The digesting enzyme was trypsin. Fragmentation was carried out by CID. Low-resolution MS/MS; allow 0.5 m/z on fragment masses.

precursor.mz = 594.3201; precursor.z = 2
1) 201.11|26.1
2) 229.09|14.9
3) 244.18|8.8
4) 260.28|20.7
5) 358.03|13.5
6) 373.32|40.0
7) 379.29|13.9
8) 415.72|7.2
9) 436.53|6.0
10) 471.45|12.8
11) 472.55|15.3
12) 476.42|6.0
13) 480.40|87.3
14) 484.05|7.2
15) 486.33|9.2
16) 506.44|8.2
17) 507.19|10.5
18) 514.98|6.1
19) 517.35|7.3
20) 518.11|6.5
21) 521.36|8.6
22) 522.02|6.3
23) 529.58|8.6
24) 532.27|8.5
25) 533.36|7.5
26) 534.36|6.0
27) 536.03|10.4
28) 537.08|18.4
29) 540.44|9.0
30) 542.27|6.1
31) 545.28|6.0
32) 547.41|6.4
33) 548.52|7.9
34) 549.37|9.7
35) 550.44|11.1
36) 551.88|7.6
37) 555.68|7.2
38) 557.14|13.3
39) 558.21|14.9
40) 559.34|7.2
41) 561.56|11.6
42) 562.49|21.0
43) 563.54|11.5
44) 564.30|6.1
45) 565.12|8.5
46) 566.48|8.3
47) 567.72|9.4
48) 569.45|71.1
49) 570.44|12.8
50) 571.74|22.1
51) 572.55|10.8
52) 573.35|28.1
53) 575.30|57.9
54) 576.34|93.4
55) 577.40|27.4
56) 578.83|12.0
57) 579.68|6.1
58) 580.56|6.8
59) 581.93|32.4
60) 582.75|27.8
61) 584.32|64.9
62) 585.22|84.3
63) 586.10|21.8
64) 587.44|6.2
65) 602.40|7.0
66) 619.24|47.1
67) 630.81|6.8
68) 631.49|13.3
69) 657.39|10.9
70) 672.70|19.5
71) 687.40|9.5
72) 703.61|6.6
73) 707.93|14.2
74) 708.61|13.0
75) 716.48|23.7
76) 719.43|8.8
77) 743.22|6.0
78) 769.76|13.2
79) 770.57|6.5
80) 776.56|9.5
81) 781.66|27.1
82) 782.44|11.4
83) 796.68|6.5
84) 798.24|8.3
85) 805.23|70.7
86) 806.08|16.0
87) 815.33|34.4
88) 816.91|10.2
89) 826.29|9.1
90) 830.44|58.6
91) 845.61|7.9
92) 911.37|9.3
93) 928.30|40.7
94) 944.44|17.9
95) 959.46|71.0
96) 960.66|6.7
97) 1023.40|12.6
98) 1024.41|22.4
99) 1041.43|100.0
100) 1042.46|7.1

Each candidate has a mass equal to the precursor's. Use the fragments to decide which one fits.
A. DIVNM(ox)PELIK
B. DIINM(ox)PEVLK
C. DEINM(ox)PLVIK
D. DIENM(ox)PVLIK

Choose D, DIENM(ox)PVLIK. Counting the matched b and y ions gives 9 for A, 8 for B, 11 for C and 16 for D.

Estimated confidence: 0.99
Peak annotations: 1041.43 is b9; 480.40 is y8++; 585.22 is prec-H2O++; 569.45 is y5; 959.46 is y8; 830.44 is y7; 619.24 is b5; 928.30 is b8; 373.32 is y3; 815.33 is b7; 201.11 is a2; 716.48 is y6; 1024.41 is b9-NH3; 260.28 is y2; 537.08 is y9++; 229.09 is b2; 358.03 is b3; 570.44 is y5 isotope; 911.37 is b8-NH3; 798.24 is b7-NH3; 415.72 is y7++; 1042.46 is b9 isotope; 960.66 is y8 isotope